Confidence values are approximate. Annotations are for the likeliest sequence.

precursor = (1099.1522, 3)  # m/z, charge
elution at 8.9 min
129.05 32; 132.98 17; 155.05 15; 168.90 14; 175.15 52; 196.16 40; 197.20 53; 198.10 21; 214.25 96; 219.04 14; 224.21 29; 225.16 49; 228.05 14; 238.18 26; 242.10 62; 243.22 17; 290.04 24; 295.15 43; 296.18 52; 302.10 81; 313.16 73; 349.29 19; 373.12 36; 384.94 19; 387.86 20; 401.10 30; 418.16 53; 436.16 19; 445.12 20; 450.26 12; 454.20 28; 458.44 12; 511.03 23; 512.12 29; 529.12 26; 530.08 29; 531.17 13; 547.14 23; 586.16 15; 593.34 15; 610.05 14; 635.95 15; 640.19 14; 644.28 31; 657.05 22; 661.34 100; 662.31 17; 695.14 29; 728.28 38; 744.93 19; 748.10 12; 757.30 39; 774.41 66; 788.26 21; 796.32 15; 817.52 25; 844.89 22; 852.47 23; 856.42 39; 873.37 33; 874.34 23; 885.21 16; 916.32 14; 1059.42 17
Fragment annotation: 661.34 y5, 214.25 a2, 313.16 b3, 774.41 y6, 242.10 b2, 418.16 y3, 296.18 b3-NH3, 175.15 y1, 295.15 b3-H2O, 873.37 y7, 644.28 y5-NH3, 290.04 y2, 852.47 y15-H2O²⁺, 547.14 y4, 874.34 y7 isotope, 387.86 y6²⁺, 1059.42 y9, 662.31 y5 isotope, 450.26 b5-NH3
Candidate peptides:
1. QLAPGM[Oxidation]VQQMQSVC[Carbamidomethyl]SDC[Carbamidomethyl]NGEGEVINEKDR [0.55]
2. QLAPGMVQQM[Oxidation]QSVC[Carbamidomethyl]SDC[Carbamidomethyl]NGEGEVINEKDR [0.35]
Observed mass: 3294.435 Da

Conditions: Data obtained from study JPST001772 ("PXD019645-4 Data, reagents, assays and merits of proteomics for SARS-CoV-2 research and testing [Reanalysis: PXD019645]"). The protease here was trypsin. The instrument used was Orbitrap Fusion Lumos. Expect fragment mass errors of up to 0.5 m/z.